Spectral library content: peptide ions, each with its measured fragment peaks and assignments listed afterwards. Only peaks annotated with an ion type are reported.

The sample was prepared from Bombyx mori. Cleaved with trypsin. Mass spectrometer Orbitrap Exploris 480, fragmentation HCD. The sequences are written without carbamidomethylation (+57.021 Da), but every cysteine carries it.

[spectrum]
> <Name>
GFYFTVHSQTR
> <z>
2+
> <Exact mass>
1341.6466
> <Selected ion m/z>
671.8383
m/z|RelativeIntensity|Ion
828.4341|100.00|y7
628.3176|99.71|y5
975.5026|72.56|y8
727.3859|57.76|y6
177.1026|56.45|a2
491.2584|53.42|y4
368.1614|32.79|b3
1138.5676|27.91|y9
205.0976|27.54|b2
283.1445|26.39|internal FY-CO
314.6622|23.89|y5²⁺
175.1193|23.74|y1
488.2549|20.96|y8²⁺
311.1397|15.49|internal FY
569.7878|14.71|y9²⁺
414.7195|12.52|y7²⁺
173.1287|10.84|internal TV-CO
611.2921|10.67|y5-NH3
394.1760|10.24|internal YFT-H2O
412.1886|9.17|internal YFT
404.2266|7.60|y3
957.4984|6.92|y8-H2O
249.1242|6.52|internal FT
811.4154|6.35|y7-NH3
364.1989|5.70|y6²⁺
810.4264|5.36|y7-H2O
276.1671|5.09|y2
201.1231|5.06|internal TV
560.7796|4.69|y9-H2O²⁺
616.2775|4.57|b5
259.1416|4.56|y2-NH3
306.1478|4.50|y5-NH3²⁺
479.2536|4.49|y8-H2O²⁺
610.3027|4.21|y5-H2O
405.7164|4.21|y7-H2O²⁺
231.1141|3.99|internal FT-H2O
305.6580|3.83|y5-H2O²⁺
1121.5469|3.73|y9-NH3
Conf.: 0.90

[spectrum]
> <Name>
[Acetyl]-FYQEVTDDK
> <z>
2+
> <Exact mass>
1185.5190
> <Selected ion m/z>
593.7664
m/z|RelativeIntensity|Ion
162.0918|100.00|a1
136.0760|51.32|imm. Y
325.1555|35.21|a2
262.1405|26.73|y2
817.3615|25.88|y7-NH3
478.2155|24.69|y4
129.1026|21.75|y1-H2O
147.1132|20.28|y1
834.3867|18.35|y7
706.3273|17.64|y6
577.2848|14.21|y5
997.4514|11.38|y8
130.0866|10.82|y1-NH3
377.1674|10.35|y3
201.1240|10.14|internal VT
229.1184|8.84|internal EV
816.3764|8.48|y7-H2O
258.1089|7.07|internal QE
335.1402|6.65|b2-H2O
688.3110|6.29|y6-H2O
353.1507|5.91|b2
332.1099|5.22|internal TDD
292.1307|5.21|internal YQ
244.1300|4.43|y2-H2O
183.1143|3.78|internal VT-H2O
421.1718|3.53|internal YQE
481.2095|3.52|b3
Conf.: 0.85

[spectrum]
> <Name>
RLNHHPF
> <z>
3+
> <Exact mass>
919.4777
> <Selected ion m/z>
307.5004
m/z|RelativeIntensity|Ion
110.0715|100.00|imm. H
521.2959|23.34|b4
120.0811|22.14|imm. F
493.3011|20.95|a4
263.1400|15.62|y2
504.2704|10.08|b4-NH3
384.2361|5.36|b3
270.1932|4.04|b2
166.0866|3.49|y1
275.1253|3.43|internal HH
112.0872|3.35|imm. R-NH3
235.1196|2.33|internal HP
242.1984|2.25|a2
356.2425|1.48|a3
503.2865|1.32|b4-H2O
658.3524|1.17|b5
321.1670|1.09|b5-NH3²⁺
329.6808|1.03|b5²⁺
Conf.: 0.95